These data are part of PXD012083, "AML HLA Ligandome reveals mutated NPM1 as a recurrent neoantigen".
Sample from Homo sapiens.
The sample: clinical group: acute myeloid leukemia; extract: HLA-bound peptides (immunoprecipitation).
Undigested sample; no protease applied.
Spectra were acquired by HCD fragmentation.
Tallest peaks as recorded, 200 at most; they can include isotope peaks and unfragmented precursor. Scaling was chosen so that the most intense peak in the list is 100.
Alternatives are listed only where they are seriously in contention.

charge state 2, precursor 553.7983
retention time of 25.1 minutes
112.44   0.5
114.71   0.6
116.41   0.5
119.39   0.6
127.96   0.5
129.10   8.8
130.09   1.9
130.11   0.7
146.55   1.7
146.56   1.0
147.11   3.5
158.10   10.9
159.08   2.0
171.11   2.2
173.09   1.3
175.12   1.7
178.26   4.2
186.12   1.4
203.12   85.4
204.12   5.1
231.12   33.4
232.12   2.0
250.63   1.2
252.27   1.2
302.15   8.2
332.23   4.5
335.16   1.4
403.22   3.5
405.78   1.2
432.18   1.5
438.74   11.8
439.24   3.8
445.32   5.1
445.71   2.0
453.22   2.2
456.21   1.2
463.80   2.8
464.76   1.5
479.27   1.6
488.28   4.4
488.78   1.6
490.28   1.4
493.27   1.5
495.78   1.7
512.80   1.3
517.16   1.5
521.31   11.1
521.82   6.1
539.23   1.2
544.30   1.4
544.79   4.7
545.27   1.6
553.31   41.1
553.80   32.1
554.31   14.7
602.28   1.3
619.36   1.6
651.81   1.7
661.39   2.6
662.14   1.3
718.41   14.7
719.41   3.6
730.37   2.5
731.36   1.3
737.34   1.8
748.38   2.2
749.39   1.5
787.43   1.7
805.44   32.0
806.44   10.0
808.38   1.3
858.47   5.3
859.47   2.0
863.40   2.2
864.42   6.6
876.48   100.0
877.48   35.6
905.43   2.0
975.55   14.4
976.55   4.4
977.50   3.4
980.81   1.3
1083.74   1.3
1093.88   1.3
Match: MVASGSELGKK, 0.99
Monoisotopic mass: 1105.5801 Da
Bond coverage: 8 of 10
Precursor neutral mass: 1105.582 Da
Residues whose order the peaks leave open: S6-E7, G9-K10
Ions assigned: y1 = 147.11, y3 = 332.23, y4 = 445.32, y6 = 661.39, y7 = 718.41, y8 = 805.44, y8++ = 403.22, y9 = 876.48, y9++ = 438.74, y10 = 975.55, y10++ = 488.28, b2 = 231.12, b3 = 302.15, y1-H2O = 129.10, y1-NH3 = 130.09, y8-H2O = 787.43, y9-H2O = 858.47, y10-H2O++ = 479.27, a2 = 203.12, parent-H2O++ = 544.79, parent++ = 553.80, int AS = 159.08, int VA = 171.11, int GK = 186.12, y1-H2O iso1 = 130.11, a2 iso1 = 204.12, b2 iso1 = 232.12, y9++ iso1 = 439.24, y10++ iso1 = 488.78, y7 iso1 = 719.41, y8 iso1 = 806.44, y9-H2O iso1 = 859.47, y9 iso1 = 877.48, y10 iso1 = 976.55